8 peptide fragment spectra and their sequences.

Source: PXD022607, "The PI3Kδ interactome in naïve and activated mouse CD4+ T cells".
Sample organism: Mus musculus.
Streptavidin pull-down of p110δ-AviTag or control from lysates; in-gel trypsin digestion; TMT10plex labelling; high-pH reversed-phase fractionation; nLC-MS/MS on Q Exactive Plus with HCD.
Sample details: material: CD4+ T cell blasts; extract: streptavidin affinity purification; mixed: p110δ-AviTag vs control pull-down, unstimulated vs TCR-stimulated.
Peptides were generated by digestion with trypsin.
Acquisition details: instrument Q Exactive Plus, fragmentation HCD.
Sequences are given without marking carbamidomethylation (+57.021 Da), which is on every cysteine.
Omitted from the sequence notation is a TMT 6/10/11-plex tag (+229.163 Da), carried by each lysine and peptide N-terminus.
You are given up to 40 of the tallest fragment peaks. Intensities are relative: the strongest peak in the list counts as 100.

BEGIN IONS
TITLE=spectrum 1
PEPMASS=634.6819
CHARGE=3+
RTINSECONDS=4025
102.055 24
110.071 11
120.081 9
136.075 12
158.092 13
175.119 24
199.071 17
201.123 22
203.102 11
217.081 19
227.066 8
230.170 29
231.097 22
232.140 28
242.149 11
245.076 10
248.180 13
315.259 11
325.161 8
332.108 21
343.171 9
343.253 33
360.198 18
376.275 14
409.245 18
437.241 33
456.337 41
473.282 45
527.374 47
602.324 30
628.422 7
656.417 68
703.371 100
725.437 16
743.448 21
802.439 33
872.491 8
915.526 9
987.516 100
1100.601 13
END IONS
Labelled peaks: 175.119 (y1 +R), 232.140 (y2 +G), 360.198 (y3 +Q), 473.282 (y4 +L), 602.324 (y5 +E), 703.371 (y6 +T), 802.439 (y7 +V), 915.526 (y8 +L), 343.253 (b1 +L), 456.337 (b2 +L), 527.374 (b3 +A), 656.417 (b4 +E), 743.448 (b5 +S), 872.491 (b6 +E), 987.516 (b7 +D), 1100.601 (b8 +L), 158.092 (y1-NH3), 343.171 (y3-NH3), 725.437 (b5-H2O), 315.259 (a1), 628.422 (a4), 199.071 (ES-H2O internal), 201.123 (VT internal), 203.102 (TE-CO internal), 217.081 (ES internal), 227.066 (ED-H2O internal), 231.097 (TE internal), 242.149 (LQ internal), 245.076 (ED internal), 332.108 (SED internal), 102.055 (imm E), 230.170 (intact tag)
Sequences that fit:
* LLAESEDLVTELQGR: firm
PTMs: only the fixed ones; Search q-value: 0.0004; Protein's organism: Mus musculus

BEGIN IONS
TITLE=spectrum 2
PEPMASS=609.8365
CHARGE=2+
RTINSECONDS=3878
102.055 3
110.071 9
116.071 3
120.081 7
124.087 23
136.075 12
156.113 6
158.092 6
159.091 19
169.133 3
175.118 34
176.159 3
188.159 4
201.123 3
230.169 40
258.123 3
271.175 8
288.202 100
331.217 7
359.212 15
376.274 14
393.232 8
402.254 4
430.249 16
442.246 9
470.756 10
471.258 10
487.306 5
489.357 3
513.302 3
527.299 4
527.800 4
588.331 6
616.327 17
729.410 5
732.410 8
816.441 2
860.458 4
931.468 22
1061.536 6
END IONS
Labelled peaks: 175.118 (y1 +R), 288.202 (y2 +I), 860.458 (y7), 359.212 (b1 +E), 430.249 (b2 +A), 616.327 (b3 +W), 729.410 (b4 +I), 816.441 (b5 +S), 931.468 (b6 +D), 158.092 (y1-NH3), 271.175 (y2-NH3), 331.217 (a1), 402.254 (a2), 588.331 (a3), 201.123 (IS internal), 258.123 (AW internal), 102.055 (imm E), 159.091 (imm W), 230.169 (intact tag)
Sequences that fit:
* EAWISDIR: firm
PTMs: only the fixed ones; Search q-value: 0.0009

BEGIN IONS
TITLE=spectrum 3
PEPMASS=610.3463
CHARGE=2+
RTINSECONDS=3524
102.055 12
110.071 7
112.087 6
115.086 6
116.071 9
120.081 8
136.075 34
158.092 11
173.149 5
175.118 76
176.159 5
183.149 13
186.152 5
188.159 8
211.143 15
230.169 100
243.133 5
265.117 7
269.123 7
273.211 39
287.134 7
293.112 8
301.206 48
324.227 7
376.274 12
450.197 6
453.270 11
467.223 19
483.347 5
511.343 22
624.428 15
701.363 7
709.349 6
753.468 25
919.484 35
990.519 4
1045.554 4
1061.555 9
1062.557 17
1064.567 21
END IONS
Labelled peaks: 175.118 (y1 +R), 467.223 (y3 +YE), 709.349 (y5 +LE), 919.484 (y7 +PL), 301.206 (b1 +A), 511.343 (b3 +PL), 624.428 (b4 +L), 753.468 (b5 +E), 158.092 (y1-NH3), 287.134 (y2-NH3), 450.197 (y3-NH3), 273.211 (a1), 483.347 (a3), 183.149 (PL-CO internal), 211.143 (PL internal), 243.133 (LE internal), 265.117 (EY-CO internal), 293.112 (EY internal), 324.227 (PLL internal), 453.270 (PLLE internal), 102.055 (imm E), 112.087 (imm R-NH3), 136.075 (imm Y), 230.169 (intact tag)
Sequences that fit:
* APLLEYER: firm
PTMs: only the fixed ones; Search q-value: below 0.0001; Protein's organism: Mus musculus

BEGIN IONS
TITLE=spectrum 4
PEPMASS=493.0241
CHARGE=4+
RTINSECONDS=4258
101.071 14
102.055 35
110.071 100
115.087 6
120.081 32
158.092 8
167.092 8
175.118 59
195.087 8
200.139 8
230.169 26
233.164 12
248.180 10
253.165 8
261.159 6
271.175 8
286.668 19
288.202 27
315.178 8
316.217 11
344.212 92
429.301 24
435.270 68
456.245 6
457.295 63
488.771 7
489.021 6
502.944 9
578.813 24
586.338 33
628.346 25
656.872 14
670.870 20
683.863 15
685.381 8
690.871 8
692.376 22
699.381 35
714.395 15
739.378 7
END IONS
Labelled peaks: 175.118 (y1 +R), 288.202 (y2 +L), 435.270 (y3 +F), 286.668 (y4 2+ +H), 315.178 (y5 2+ +G), 578.813 (y9 2+), 628.346 (y10 2+ +V), 692.376 (y11 2+ +Q), 344.212 (b1 +N), 457.295 (b2 +L), 586.338 (b3 +E), 714.395 (b4 +Q), 670.870 (b9 2+), 699.381 (b10 2+ +G), 158.092 (y1-NH3), 271.175 (y2-NH3), 683.863 (y11-NH3 2+), 690.871 (b10-NH3 2+), 316.217 (a1), 429.301 (a2), 488.771 (p-NH3 4+), 167.092 (GH-CO internal), 195.087 (GH internal), 233.164 (FL-CO internal), 261.159 (FL internal), 101.071 (imm Q), 102.055 (imm E), 110.071 (imm H), 120.081 (imm F), 230.169 (intact tag), 489.021 (p-NH3 4+ 13C)
Sequences that fit:
* NLEQVLREEGHFLR: firm
PTMs: only the fixed ones; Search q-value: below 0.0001; Protein's organism: Mus musculus

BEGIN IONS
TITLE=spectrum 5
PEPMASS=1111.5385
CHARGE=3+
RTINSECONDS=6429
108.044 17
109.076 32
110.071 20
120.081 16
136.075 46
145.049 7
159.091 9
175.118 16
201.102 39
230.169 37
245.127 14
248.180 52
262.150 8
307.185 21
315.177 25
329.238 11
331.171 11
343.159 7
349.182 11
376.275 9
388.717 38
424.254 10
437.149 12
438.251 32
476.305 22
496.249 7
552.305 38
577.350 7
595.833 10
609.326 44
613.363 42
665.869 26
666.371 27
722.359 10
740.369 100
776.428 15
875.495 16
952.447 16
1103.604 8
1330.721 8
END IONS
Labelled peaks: 175.118 (y1 +R), 262.150 (y2 +S), 349.182 (y3 +S), 496.249 (y4 +F), 740.369 (y6 +PF), 952.447 (y8 +PD), 329.238 (b1 +V), 476.305 (b2 +F), 613.363 (b3 +H), 307.185 (b3 2+), 776.428 (b4 +Y), 388.717 (b4 2+), 875.495 (b5 +V), 438.251 (b5 2+), 1103.604 (b7 +LD), 552.305 (b7 2+), 609.326 (b8 2+ +N), 1330.721 (b9 +L), 665.869 (b9 2+), 245.127 (y2-NH3), 331.171 (y3-H2O), 722.359 (y6-H2O), 343.159 (LDN internal), 110.071 (imm H), 120.081 (imm F), 136.075 (imm Y), 230.169 (intact tag), 666.371 (b9 2+ 13C)
Sequences that fit:
* VFHYVLDNLVNVMNGYCLPDPFFSSR: good
PTMs: only the fixed ones; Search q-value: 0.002; Protein's organism: Mus musculus

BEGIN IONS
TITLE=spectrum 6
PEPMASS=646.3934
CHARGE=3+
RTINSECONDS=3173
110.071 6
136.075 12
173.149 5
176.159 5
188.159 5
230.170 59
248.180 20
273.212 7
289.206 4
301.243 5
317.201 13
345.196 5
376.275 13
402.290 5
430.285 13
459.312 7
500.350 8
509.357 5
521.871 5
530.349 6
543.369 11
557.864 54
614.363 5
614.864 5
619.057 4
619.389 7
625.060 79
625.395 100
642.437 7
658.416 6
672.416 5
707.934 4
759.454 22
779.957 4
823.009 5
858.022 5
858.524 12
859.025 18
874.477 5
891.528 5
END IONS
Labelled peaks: 376.275 (y1 +K), 317.201 (b1 +S), 430.285 (b2 +I), 543.369 (b3 +L), 642.437 (b4 +V), 500.350 (b5 2+ +K), 557.864 (b6 2+ +D), 672.416 (b8 2+ +TQ), 707.934 (b9 2+ +A), 459.312 (y2-CH4SO), 530.349 (y3-CH4SO), 759.454 (y5-CH4SO), 874.477 (y6-CH4SO), 289.206 (a1), 402.290 (a2), 625.060 (p-CH4SO 3+), 230.170 (intact tag), 625.395 (p-CH4SO 3+ 13C)
Sequences that fit:
* SILVKDTQAM[Oxidation]K: firm
PTMs: oxidation on M10; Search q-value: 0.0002

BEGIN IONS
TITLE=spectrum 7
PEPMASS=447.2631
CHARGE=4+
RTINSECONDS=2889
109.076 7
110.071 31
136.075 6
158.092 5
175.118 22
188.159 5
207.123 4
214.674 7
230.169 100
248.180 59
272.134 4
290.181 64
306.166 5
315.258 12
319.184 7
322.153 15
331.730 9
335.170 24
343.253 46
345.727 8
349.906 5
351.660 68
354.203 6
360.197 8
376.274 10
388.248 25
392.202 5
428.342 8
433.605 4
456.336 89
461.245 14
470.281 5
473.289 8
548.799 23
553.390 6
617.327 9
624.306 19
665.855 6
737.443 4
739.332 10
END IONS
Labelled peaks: 175.118 (y1 +R), 360.197 (y3 +AN), 461.245 (y4 +T), 624.306 (y5 +Y), 739.332 (y6 +D), 548.799 (y7 2+ +K), 617.327 (y8 2+ +H), 665.855 (y9 2+ +P), 343.253 (b1 +L), 456.336 (b2 +I), 553.390 (b3 +P), 345.727 (b4 2+ +H), 349.906 (b5 3+ +K), 388.248 (b6 3+ +D), 158.092 (y1-NH3), 272.134 (y2-NH3), 315.258 (a1), 428.342 (a2), 473.289 (KD internal), 110.071 (imm H), 136.075 (imm Y), 230.169 (intact tag)
Sequences that fit:
* LIPHKDYTANR: firm
PTMs: only the fixed ones; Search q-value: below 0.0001; Protein's organism: Mus musculus

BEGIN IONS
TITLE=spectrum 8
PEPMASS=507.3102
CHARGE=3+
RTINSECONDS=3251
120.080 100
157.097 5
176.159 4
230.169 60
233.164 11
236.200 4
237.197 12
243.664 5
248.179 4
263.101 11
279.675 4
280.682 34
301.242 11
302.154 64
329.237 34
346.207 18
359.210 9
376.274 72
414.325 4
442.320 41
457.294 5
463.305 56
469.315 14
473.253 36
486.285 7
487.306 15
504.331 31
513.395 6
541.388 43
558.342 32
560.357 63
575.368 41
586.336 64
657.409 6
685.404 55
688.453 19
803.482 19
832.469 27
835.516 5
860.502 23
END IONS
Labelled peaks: 376.274 (y1 +K), 504.331 (y2 +Q), 575.368 (y3 +A), 688.453 (y4 +L), 835.516 (y5 +F), 359.210 (b1 +E), 473.253 (b2 +N), 586.336 (b3 +L), 685.404 (b4 +V), 832.469 (b5 +F), 487.306 (y2-NH3), 279.675 (y3-NH3 2+), 558.342 (a3), 657.409 (a4), 120.080 (imm F), 230.169 (intact tag)
Sequences that fit:
* ENLVFLAQK: firm
PTMs: only the fixed ones; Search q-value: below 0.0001